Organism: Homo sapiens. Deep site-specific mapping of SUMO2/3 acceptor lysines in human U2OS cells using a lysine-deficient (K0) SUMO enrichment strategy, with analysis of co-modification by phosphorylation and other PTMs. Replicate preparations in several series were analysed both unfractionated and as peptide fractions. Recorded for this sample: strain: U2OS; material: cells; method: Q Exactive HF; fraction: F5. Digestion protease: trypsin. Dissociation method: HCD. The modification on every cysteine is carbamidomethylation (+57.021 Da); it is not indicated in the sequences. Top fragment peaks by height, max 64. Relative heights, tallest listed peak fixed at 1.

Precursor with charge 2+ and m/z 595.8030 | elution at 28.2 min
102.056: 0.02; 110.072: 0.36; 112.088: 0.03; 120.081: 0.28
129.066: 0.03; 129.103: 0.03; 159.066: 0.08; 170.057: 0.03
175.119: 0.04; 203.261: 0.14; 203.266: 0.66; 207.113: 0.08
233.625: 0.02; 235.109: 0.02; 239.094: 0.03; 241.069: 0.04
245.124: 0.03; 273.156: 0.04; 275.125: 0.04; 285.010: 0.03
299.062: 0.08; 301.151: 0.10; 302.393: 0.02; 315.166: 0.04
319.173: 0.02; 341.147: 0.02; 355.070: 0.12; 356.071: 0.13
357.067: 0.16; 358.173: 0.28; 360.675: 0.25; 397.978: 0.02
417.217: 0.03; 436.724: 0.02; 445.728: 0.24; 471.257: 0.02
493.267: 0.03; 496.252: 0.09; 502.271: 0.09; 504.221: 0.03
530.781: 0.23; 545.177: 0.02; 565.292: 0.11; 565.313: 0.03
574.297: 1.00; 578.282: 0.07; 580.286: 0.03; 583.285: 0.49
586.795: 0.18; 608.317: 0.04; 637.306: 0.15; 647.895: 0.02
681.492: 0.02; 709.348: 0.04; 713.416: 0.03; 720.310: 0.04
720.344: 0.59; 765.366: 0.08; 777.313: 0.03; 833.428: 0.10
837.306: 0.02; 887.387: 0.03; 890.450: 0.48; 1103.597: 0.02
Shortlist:
1. (+43.01)-SGLGLHSSFSR (confidence 99%)
Mods: carbamylation on the N-terminus
Chemical formula: C50H79N17O17
Precursor error: +6.3 ppm
From protein: Zinc finger and BTB domain-containing protein 5 (ZBTB5, O15062)
Location: 509-519
Protein's organism: Homo sapiens
Order taken from the database: S8-S10
Interpreted peaks:
102.056: 0.02 ?; 110.072: 0.36 imm(H); 112.088: 0.03 imm(R-NH3); 120.081: 0.28 imm(F)
129.066: 0.03 ?; 129.103: 0.03 ?; 159.066: 0.08 ?; 170.057: 0.03 b2-H2O+
175.119: 0.04 y1+; 203.261: 0.14 ?; 203.266: 0.66 ?; 207.113: 0.08 internal SF-CO
233.625: 0.02 ?; 235.109: 0.02 internal SF; 239.094: 0.03 ?; 241.069: 0.04 ?
245.124: 0.03 y2-NH3+; 273.156: 0.04 a3+; 275.125: 0.04 ?; 285.010: 0.03 ?
299.062: 0.08 ?; 301.151: 0.10 b3+; 302.393: 0.02 ?; 315.166: 0.04 ?
319.173: 0.02 ?; 341.147: 0.02 ?; 355.070: 0.12 ?; 356.071: 0.13 ?
357.067: 0.16 ?; 358.173: 0.28 b4+; 360.675: 0.25 y6++; 397.978: 0.02 ?
417.217: 0.03 y7++; 436.724: 0.02 y8-H2O++; 445.728: 0.24 y8++; 471.257: 0.02 b5+
493.267: 0.03 y9-H2O++; 496.252: 0.09 y4+; 502.271: 0.09 y9++; 504.221: 0.03 ?
530.781: 0.23 y10++; 545.177: 0.02 ?; 565.292: 0.11 ?; 565.313: 0.03 ?
574.297: 1.00 ?; 578.282: 0.07 ?; 580.286: 0.03 ?; 583.285: 0.49 y5+
586.795: 0.18 parent-H2O++; 608.317: 0.04 b6+; 637.306: 0.15 ?; 647.895: 0.02 ?
681.492: 0.02 ?; 709.348: 0.04 ?; 713.416: 0.03 ?; 720.310: 0.04 ?
720.344: 0.59 y6+; 765.366: 0.08 ?; 777.313: 0.03 ?; 833.428: 0.10 y7+
837.306: 0.02 ?; 887.387: 0.03 ?; 890.450: 0.48 y8+; 1103.597: 0.02 ?